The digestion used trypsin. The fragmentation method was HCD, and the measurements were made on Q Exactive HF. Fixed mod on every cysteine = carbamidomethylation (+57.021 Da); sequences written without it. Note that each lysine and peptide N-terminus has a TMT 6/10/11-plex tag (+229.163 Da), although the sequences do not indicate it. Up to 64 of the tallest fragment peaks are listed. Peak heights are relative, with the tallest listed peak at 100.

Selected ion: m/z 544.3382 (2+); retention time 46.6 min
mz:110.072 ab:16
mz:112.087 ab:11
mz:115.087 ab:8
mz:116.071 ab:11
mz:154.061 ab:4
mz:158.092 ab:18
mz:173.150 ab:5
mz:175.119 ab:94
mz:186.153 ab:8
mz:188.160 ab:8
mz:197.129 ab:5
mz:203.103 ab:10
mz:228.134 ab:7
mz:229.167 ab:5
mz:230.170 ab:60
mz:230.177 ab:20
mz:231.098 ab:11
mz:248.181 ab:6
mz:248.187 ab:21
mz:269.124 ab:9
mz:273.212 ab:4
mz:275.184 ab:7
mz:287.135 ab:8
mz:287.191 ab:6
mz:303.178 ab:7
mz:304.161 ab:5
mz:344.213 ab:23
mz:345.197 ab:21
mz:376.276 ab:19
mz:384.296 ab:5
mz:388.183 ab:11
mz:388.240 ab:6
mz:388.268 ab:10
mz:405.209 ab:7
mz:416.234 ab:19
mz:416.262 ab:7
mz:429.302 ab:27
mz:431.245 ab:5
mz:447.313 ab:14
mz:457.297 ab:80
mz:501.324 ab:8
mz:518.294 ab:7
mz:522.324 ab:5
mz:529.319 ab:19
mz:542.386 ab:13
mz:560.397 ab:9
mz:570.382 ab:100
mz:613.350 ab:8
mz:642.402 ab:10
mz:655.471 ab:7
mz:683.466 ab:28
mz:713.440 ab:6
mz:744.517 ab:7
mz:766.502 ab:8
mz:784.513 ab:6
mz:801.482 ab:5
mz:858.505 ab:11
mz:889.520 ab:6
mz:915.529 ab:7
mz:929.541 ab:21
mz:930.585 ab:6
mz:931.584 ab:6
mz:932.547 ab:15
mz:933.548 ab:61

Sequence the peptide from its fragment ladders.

Precursor: m/z 544.3382; charge: 2+; neutral mass: 1086.662 Da.

y ions read from the C-terminal end; the starting point is water plus a proton (19.018):
y1 175.119: +156.101 = R
y2 304.161: +129.042 = E
y3 405.209: +101.048 = T
y4 518.294: +113.085 = L/I
y(n) 801.482: +283.188 = residues left unassigned
From the final y ion to the full peptide (MH+): 286.19 = G with the terminal +229.16

With a proton (1.007) as the starting point, the b ladder from the N-terminus reads:
b1 287.191: +286.184 = G with the terminal +229.16
b2 344.213: +57.022 = G
b3 457.297: +113.084 = L/I
b4 570.382: +113.085 = L/I
b5 683.466: +113.084 = L/I
b6 784.513: +101.047 = T
MH+ - H2O - last b ion: 285.15 = perhaps E + R, or V + W (order unknown)

GGILITER matches; calculated mass 1086.660 Da. Note that the steps do not separate L from I.

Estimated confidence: 99%
Peaks accounted for:
b4	570.382
y1	175.119
b3	457.297
tag ion	230.170
b5	683.466
a3	429.302
b2	344.213
y1-NH3	158.092
a4	542.386
internal-TE	231.098
R-NH3 immonium	112.087
y3-NH3	388.183
internal-TE-CO	203.103
b6-H2O	766.502
y2-NH3	287.135
a5	655.471
y3	405.209
y4	518.294
b6	784.513
b1	287.191
y7	801.482
y2	304.161